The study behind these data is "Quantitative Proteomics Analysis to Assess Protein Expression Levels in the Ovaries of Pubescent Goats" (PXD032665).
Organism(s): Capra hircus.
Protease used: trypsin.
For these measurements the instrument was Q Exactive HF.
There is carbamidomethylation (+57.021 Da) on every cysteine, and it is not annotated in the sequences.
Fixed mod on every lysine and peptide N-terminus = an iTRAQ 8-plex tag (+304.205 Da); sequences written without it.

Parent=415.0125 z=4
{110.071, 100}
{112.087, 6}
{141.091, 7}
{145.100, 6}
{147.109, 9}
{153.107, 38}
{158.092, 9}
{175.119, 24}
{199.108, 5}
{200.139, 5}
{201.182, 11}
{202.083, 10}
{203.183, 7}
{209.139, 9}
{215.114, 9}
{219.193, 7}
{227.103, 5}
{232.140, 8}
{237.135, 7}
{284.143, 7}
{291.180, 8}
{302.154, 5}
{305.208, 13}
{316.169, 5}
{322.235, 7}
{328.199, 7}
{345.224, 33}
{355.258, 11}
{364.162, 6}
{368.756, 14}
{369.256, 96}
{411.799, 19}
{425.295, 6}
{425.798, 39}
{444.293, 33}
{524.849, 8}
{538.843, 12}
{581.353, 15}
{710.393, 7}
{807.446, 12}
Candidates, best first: {"KIPEHVLGR": "secure, 99%"}
Modifications: only the fixed ones | Molecular formula: C61[13C]14H129N21[15N]2O18 | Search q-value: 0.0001 | Protein: mitogen-activated protein kinase kinase (MAP2K5, A0A8C2NYY6) | Position in protein: 254-262 | Residues whose order the peaks leave open: none
Assigned peaks: 175.119 y1; 232.140 y2; 345.224 y3; 444.293 y4; 581.353 y5; 291.180 y5^2; 710.393 y6; 807.446 y7; 369.256 b1^2; 425.798 b2^2; 538.843 b4^2; 158.092 y1-17; 215.114 y2-17; 328.199 y3-17; 199.108 internal PE-28; 209.139 internal HV-28; 227.103 internal PE; 237.135 internal HV; 364.162 internal PEH; 110.071 H immonium; 112.087 R-17 immonium